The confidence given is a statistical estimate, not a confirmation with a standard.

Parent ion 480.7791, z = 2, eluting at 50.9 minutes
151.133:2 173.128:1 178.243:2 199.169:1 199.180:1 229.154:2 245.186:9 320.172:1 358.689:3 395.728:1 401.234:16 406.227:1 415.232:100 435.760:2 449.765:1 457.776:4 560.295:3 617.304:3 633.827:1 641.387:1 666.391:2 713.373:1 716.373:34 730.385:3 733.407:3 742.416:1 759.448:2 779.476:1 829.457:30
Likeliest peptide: YRAPEVLL
Match confidence: low
Other possibilities: YRAPEVIL (low)
Measured neutral mass: 959.544 Da
Peaks accounted for for the first candidate: 415.232 -> b7++ | 716.373 -> b6 | 829.457 -> b7 | 245.186 -> y2 | 358.689 -> b6++ | 617.304 -> b5 | 641.387 -> y6 | 406.227 -> b7-H2O++ | 320.172 -> b2 | 779.476 -> y7-H2O

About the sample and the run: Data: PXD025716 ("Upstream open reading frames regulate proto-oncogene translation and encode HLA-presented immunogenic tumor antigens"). Origin (species): Homo sapiens. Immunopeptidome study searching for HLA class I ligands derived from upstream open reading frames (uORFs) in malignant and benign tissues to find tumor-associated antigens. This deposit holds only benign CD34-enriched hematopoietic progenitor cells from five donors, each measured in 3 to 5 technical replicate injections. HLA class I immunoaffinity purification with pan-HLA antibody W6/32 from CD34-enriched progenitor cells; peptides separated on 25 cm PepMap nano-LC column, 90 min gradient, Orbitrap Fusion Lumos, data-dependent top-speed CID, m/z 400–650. Conditions of this sample: material: CD34-enriched hematopoietic progenitor cells from mobilized blood; clinical group: benign (no hematological malignancy); extract: HLA class I peptides (W6/32 immunoaffinity); method: nano-LC-MS/MS, Orbitrap Fusion Lumos, CID, positive. Enzyme: none (no digestion step). Fragmentation used: CID.